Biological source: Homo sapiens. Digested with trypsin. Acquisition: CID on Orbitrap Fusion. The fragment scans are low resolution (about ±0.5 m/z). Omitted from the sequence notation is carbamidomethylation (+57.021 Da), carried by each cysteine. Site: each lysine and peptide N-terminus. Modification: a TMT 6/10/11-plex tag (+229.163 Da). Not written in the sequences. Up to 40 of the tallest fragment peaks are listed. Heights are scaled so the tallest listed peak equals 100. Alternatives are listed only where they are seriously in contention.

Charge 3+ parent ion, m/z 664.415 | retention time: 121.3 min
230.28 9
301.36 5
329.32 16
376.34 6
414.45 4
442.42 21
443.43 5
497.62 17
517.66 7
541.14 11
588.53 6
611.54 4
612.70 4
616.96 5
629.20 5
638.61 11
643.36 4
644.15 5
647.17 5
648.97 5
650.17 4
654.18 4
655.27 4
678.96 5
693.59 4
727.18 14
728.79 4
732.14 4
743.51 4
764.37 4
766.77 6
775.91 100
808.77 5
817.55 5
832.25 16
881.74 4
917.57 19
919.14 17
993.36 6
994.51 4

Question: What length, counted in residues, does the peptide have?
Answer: A total of 12 residues.

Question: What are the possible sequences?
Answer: VIPPGAFSPYKK
Certainty: near certain

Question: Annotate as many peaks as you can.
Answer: 301.36 = a1, 329.32 = b1, 376.34 = y1, 414.45 = a2, 442.42 = b2, 443.43 = b2 isotope, 497.62 = y4²⁺, 541.14 = y5²⁺, 693.59 = b5, 727.18 = y9²⁺, 764.37 = b6, 775.91 = y10²⁺, 808.77 = b11²⁺, 832.25 = y11²⁺

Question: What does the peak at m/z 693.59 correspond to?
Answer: m/z 693.59 represents b5, namely the first 5 residues (VIPPG), charge 1+.